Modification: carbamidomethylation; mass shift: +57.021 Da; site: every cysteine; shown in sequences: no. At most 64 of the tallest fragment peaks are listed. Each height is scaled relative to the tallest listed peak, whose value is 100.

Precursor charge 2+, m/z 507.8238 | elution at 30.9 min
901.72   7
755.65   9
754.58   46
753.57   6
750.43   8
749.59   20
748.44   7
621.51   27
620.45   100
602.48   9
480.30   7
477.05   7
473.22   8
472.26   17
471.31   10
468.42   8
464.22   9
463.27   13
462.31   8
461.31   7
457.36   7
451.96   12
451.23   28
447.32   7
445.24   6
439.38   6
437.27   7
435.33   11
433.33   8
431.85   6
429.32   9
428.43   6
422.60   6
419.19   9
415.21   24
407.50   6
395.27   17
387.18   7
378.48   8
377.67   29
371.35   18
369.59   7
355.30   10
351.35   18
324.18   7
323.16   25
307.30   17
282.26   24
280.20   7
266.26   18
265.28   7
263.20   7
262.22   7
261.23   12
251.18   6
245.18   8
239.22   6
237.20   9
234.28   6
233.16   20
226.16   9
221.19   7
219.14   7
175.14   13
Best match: IFK(+6)PQEIK(+6) (prob. 99%)
Molecular formula: C36[13C]12H79N11O12 | Theoretical neutral mass: 1013.6312 Da | Precursor mass error: +1.8 ppm | Explained intensity: 35% | Cleavages seen: 4 of 7 | Protein's organism: Saccharomyces cerevisiae | Precursor neutral mass: 1013.633 Da
What each peak is:
y2: 266.26
y5: 620.45
y6: 754.58
y7: 901.72
b2: 261.23
b6: 749.59
b5-H2O: 602.48
a2: 233.16
y3 or b3: 395.27
y5 isotope: 621.51
b6 isotope: 750.43
y6 isotope: 755.65

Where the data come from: Sample organism: Saccharomyces cerevisiae. The sample: material: cells; medium: synthetic complete medium (SILAC light/heavy); time: early logarithmic phase. The digesting enzyme was trypsin. The spectra come from LTQ Orbitrap Velos, and fragmentation was by CID. Fragment masses are of low resolution, good to about 0.5 m/z.